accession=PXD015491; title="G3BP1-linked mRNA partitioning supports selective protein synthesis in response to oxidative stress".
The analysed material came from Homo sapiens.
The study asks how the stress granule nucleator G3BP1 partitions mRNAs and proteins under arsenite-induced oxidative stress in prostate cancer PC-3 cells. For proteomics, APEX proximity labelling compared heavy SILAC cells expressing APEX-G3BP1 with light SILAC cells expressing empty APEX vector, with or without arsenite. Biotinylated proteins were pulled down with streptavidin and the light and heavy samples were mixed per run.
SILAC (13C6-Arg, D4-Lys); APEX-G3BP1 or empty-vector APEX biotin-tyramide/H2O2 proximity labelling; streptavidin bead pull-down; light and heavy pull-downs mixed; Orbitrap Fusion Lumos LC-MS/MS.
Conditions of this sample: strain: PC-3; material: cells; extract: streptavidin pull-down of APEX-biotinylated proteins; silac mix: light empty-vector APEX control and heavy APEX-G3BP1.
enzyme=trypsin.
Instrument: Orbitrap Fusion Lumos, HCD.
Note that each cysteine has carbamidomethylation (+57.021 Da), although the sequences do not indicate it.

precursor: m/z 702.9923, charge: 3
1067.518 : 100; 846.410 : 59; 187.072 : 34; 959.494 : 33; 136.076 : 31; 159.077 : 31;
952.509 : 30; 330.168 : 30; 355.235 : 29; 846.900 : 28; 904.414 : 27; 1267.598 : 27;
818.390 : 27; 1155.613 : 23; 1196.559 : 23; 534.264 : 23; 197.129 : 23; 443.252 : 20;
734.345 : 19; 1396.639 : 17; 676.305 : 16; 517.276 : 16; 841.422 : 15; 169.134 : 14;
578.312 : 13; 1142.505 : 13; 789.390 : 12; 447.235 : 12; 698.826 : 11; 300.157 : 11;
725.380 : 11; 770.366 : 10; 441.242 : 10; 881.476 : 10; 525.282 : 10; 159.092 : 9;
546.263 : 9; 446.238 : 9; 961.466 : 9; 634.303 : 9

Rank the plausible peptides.
1. DALDGPAAEAEPEHSFDGLR(+10.01) [very strong, 99%]

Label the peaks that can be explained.
y9 1067.518
b2 187.072
a2 159.077
y3 355.235
y16++ 846.900
y17++ 904.414
y11 1267.598
y15++ 818.390
y10 1196.559
y9++ 534.264
y13++ 734.345
y12 1396.639
y7 841.422
y12++ 698.826
b3 300.157
y11++ 634.303

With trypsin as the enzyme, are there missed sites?
No missed sites.

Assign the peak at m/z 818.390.
m/z 818.390 is assigned as y15++, that is, the last 15 residues (PAAEAEPEHSFDGLR), charge 2+.

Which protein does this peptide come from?
Plectin (PLEC, Q15149), residues 2768 to 2787.

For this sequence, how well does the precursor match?
Expected m/z 702.9916; deviation +1.0 ppm.